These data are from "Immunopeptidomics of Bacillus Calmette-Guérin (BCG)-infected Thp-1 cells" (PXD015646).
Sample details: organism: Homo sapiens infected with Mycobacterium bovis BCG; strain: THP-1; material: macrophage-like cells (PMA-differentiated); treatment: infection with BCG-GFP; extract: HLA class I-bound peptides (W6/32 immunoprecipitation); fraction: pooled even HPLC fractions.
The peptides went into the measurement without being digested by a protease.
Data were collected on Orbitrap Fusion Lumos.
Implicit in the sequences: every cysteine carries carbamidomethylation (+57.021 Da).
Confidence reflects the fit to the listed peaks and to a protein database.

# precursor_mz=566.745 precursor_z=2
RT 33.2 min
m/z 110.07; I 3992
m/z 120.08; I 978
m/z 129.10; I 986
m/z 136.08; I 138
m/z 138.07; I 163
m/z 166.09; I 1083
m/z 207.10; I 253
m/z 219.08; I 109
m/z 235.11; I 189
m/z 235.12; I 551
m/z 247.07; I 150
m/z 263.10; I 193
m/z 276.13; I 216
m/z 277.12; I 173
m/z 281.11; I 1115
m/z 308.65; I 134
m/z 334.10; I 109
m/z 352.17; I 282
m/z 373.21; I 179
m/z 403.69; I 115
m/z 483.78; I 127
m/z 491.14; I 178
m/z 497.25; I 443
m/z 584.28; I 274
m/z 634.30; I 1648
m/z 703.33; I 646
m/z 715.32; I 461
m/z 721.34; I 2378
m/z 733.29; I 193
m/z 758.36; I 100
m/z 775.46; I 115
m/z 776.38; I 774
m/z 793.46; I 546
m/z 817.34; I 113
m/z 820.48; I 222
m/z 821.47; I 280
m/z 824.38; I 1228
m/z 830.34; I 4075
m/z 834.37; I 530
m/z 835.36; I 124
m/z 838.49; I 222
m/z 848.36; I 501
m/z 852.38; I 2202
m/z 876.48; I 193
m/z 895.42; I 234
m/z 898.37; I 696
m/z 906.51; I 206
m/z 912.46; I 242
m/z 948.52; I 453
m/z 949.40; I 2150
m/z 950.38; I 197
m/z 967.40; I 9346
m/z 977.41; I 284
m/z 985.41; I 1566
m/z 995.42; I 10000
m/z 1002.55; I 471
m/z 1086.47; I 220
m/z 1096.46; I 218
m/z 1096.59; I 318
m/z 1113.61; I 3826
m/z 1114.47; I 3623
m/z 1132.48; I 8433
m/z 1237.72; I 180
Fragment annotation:
  995.42 y8
  967.40 b8
  1132.48 precursor
  110.07 immonium H
  721.34 b6
  852.38 b7
  949.40 b8-H2O
  634.30 b5
  824.38 a7
  281.11 y2
  166.09 y1
  120.08 immonium F
  898.37 y7
  703.33 b6-H2O
  235.12 b2
  834.37 b7-H2O
  715.32 int(PRQDSM)
  497.25 int(PRQD)
  977.41 y8-H2O
  352.17 b6-H2O^2
  584.28 int(PRQDS)
  950.38 b8-NH3
  263.10 y2-H2O
  373.21 b3-H2O
  247.07 int(MD)
  308.65 b5-H2O^2
  835.36 b7-NH3
  334.10 int(DSM)
  219.08 int(SM)
Top hit: HPRQDSMDF
Conf.: very strong
Modified residues: none
Chemical formula: C47H69N15O16S
Share of listed intensity explained: 70%
Source protein: Serine/threonine-protein kinase LATS1 (LATS1, O95835)
Protein positions: 867-875
Precursor neutral mass: 1131.475 Da
Stretches of unproven order: R3-D5